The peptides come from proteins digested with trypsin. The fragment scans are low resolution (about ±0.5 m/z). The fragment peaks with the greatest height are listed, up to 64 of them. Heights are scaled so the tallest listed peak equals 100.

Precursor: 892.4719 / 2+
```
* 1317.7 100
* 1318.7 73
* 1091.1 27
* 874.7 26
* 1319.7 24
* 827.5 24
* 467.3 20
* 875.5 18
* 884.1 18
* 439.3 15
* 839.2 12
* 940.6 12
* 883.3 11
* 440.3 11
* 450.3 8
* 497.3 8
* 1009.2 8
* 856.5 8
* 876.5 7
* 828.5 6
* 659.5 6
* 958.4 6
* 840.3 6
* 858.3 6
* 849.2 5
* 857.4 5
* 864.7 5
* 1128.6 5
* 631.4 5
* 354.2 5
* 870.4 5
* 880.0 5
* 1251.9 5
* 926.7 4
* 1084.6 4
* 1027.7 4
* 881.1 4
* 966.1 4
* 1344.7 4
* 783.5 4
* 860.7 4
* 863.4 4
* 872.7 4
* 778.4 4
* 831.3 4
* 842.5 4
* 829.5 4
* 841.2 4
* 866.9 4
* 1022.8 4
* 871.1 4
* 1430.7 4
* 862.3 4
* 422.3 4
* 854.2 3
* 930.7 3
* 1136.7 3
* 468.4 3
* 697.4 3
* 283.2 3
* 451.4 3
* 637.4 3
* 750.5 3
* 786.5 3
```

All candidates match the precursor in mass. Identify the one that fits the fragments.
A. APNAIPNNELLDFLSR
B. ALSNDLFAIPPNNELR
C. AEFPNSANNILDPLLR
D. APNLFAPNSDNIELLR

APNAIPNNELLDFLSR, listed as A. b and y ion matches: 11 for A, 2 for B, 3 for C and 4 for D.

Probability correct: 99%
Explained peaks:
283.2 → b3
354.2 → b4
439.3 → a5
450.3 → b5-NH3
451.4 → b5-NH3 13C
467.3 → b5
468.4 → b5 13C
497.3 → y8²⁺
637.4 → y5
659.5 → y11²⁺
750.5 → y6
863.4 → y7
883.3 → p-H2O²⁺
1317.7 → y11
1318.7 → y11 13C
1430.7 → y12